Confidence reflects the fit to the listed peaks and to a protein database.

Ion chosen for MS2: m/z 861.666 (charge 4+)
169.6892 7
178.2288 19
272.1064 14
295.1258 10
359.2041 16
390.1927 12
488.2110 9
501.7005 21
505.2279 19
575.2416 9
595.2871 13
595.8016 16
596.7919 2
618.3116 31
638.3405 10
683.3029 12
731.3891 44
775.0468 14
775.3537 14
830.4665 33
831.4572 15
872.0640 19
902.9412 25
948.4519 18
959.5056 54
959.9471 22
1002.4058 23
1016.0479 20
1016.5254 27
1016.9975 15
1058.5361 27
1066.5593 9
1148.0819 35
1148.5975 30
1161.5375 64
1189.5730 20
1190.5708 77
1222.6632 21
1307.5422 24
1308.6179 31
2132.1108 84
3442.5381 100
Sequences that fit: {"C[Pyro-carbamidomethyl]KDDVYTHFYTLIVRPDNTYEVLIDNEK": "tentative, 40%"}
Precursor neutral mass: 3442.635 Da
What each peak is: 272.11 = b2 | 390.19 = y3 | 501.70 = b8++ | 505.23 = y4 | 575.24 = b9++ | 618.31 = y5 | 731.39 = y6 | 830.47 = y7 | 872.06 = b21+++ | 902.94 = y15++ | 959.51 = y8 | 1002.41 = b8 | 1016.05 = y17++ | 1066.56 = y18++ | 1148.08 = y19++ | 1161.54 = b19++ | 2132.11 = y18

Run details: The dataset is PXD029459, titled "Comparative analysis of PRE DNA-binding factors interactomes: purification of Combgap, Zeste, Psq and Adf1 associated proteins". In terms of species, the sample is from Drosophila melanogaster. Sample conditions: strain: S2 cells; material: nuclear extract; extract: immunoprecipitation eluate. Proteolysis: trypsin. The mass spectrometer used for acquisition was Orbitrap Fusion Lumos.